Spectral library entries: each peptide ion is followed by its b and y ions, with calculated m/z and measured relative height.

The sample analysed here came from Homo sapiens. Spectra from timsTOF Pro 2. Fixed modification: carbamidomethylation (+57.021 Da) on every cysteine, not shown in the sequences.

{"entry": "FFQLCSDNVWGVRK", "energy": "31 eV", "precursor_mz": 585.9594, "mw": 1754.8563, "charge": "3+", "mz_values": [295.144, 402.282, 423.203, 459.304, 530.780, 536.287, 610.796, 645.383, 667.338, 731.367, 744.452, 804.901, 805.383, 858.494, 898.376, 1012.419, 1060.553, 1111.488, 1220.584, 1333.668], "intensity_values": [45, 23, 23, 29, 72, 29, 100, 45, 64, 44, 15, 35, 24, 16, 16, 43, 15, 17, 8, 4], "ion": ["b2", "y3", "b3", "y4", "y9++", "b4", "y10++", "y5", "y11++", "y12++", "y6", "y13++", "b13++", "y7", "b7", "b8", "y9", "b9", "y10", "y11"]}

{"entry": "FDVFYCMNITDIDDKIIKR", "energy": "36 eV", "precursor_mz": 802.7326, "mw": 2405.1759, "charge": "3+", "mz_values": [263.103, 362.171, 416.298, 444.269, 500.811, 509.239, 558.325, 608.848, 657.477, 672.303, 722.412, 772.504, 787.932, 832.333, 867.948, 887.531, 949.479, 1000.615, 1023.013, 1072.548, 1077.417, 1115.642, 1130.061, 1190.501, 1216.690, 1329.774, 1406.576], "intensity_values": [27, 78, 32, 61, 22, 92, 54, 21, 44, 30, 24, 18, 47, 27, 35, 14, 100, 24, 66, 32, 9, 31, 23, 37, 32, 18, 11], "ion": ["b2", "b3", "y3", "y7++", "y8++", "b4", "y9++", "y10++", "y5", "b5", "y12++", "y6", "y13++", "b6", "y14++", "y7", "y15++", "y8", "y16++", "y17++", "b8", "y9", "y18++", "b9", "y10", "y11", "b11"]}

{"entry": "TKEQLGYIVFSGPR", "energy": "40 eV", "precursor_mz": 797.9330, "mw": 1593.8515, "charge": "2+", "mz_values": [230.150, 359.193, 416.225, 487.251, 563.294, 600.335, 657.357, 662.362, 775.446, 820.420, 933.504, 938.509, 995.531, 1032.572, 1108.615, 1179.641, 1236.674, 1365.716], "intensity_values": [50, 41, 47, 42, 52, 100, 33, 37, 69, 54, 45, 79, 55, 29, 23, 24, 47, 39], "ion": ["b2", "b3", "y4", "b4", "y5", "b5", "b6", "y6", "y7", "b7", "b8", "y8", "y9", "b9", "y10", "b10", "y11", "y12"]}

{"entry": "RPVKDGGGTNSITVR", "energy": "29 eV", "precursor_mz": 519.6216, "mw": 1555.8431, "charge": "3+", "mz_values": [254.161, 327.190, 345.201, 353.230, 375.235, 395.725, 434.735, 481.325, 488.319, 491.757, 535.273, 575.351, 591.815, 596.352, 602.818, 642.339, 653.373, 689.394, 700.878, 710.394, 767.416, 790.442, 847.463, 868.464, 904.485, 961.506, 982.506, 1069.538, 1076.533, 1283.670], "intensity_values": [15, 49, 75, 39, 100, 67, 64, 51, 24, 51, 44, 58, 46, 33, 71, 29, 6, 78, 51, 37, 47, 29, 38, 20, 50, 28, 29, 23, 21, 20], "ion": ["b2", "b6++", "y6++", "b3", "y3", "y7++", "b9++", "b4", "y4", "b10++", "b11++", "y5", "b12++", "b5", "y12++", "b13++", "b6", "y6", "y14++", "b7", "b8", "y7", "y8", "b9", "y9", "y10", "b10", "b11", "y11", "b13"]}

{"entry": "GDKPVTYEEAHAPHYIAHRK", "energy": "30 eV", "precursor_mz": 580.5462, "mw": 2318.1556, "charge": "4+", "mz_values": [440.273, 462.762, 497.272, 511.288, 511.310, 546.807, 598.320, 614.286, 615.336, 624.394, 649.804, 650.855, 715.376, 761.383, 766.860, 779.897, 787.457, 848.392, 861.429, 890.425, 911.953, 940.452, 961.487, 1019.468, 1021.569], "intensity_values": [13, 61, 36, 41, 84, 81, 41, 59, 54, 49, 58, 88, 41, 34, 68, 100, 51, 51, 16, 34, 70, 75, 59, 40, 47], "ion": ["y3", "y7++", "b5", "y8++", "y4", "y9++", "b6", "b11++", "y10++", "y5", "b12++", "y11++", "y12++", "b7", "b14++", "y13++", "y6", "b15++", "y14++", "b8", "y15++", "b17++", "y16++", "b9", "y8"]}

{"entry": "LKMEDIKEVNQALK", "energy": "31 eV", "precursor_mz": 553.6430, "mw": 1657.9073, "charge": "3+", "mz_values": [260.197, 459.293, 502.269, 521.816, 573.336, 579.330, 617.296, 664.848, 672.404, 700.366, 709.371, 730.380, 756.908, 773.419, 801.446, 858.475, 929.541, 1157.652, 1417.736], "intensity_values": [34, 53, 42, 91, 100, 46, 32, 47, 24, 39, 74, 28, 50, 61, 65, 32, 65, 39, 25], "ion": ["y2", "y4", "b4", "y9++", "y5", "y10++", "b5", "b11++", "y6", "b12++", "y12++", "b6", "b13++", "y13++", "y7", "b7", "y8", "y10", "y12"]}